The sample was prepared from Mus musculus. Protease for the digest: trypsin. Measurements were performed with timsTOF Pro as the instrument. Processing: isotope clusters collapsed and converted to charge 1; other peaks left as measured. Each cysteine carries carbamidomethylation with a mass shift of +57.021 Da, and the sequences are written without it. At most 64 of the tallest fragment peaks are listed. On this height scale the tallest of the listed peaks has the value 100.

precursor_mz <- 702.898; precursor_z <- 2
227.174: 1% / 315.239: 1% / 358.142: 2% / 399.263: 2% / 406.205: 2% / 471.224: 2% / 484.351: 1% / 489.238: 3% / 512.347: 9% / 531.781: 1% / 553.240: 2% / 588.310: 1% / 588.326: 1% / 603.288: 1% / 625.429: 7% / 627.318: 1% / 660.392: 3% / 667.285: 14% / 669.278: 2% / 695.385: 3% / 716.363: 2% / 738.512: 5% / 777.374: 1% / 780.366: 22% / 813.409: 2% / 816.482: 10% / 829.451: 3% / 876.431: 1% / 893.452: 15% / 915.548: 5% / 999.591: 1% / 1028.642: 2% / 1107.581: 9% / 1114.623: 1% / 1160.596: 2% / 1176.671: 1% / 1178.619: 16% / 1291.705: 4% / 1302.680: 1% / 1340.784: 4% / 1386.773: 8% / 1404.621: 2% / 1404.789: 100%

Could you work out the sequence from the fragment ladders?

The precursor m/z of 702.898 at charge 2+ translates to a neutral mass of 1403.781 Da.

y ladder (C-terminus first), start = water + proton (19.018):
y? 406.205: +387.187 = a gap (residues unknown)
y? 553.240: +147.035 = M(+15.99)
y? 667.285: +114.045 = N
y? 780.366: +113.081 = L/I
y? 893.452: +113.086 = L/I
y? 1107.581: +214.129 = a gap, perhaps L/I + T
y? 1178.619: +71.038 = A
y? 1291.705: +113.086 = L/I
Beyond the last y ion, up to the whole peptide (MH+): 113.08 = L/I

Here is the b series, read from the N-terminus and starting from a proton (1.007):
b2 227.174: +226.167 = possibly L/I + L/I
b? 512.347: +285.173 = a gap (residues unknown)
b? 625.429: +113.082 = L/I
b? 738.512: +113.083 = L/I
b? 999.591: +261.079 = a gap, perhaps C(+57.02) + T, or M(+15.99) + N
Interval from the last b ion to the full peptide (MH+ less H2O): 387.19 = a gap (residues unknown)

So far the sequence reads LLA{214.129}LLNM(ox){387.187}, with masses in place of the unread parts. L stands for leucine or isoleucine, which have the same mass.

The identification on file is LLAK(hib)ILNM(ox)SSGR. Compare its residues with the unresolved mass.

214.129 = K(hib) (calculated 214.132)
387.187 = SSGR (calculated 387.187)
Whole peptide: calculated 1403.781 Da, measured 1403.781.

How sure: 0.90
Ions assigned:
227.174  b2
399.263  LAK(hib) internal
406.205  y4
484.351  a4
512.347  b4
553.240  y5
603.288  y6-CH4SO
625.429  b5
667.285  y6
738.512  b6
780.366  y7
829.451  y8-CH4SO
876.431  y8-NH3
893.452  y8
999.591  b8
1107.581  y9
1114.623  y10-CH4SO
1178.619  y10
1291.705  y11
1404.789  p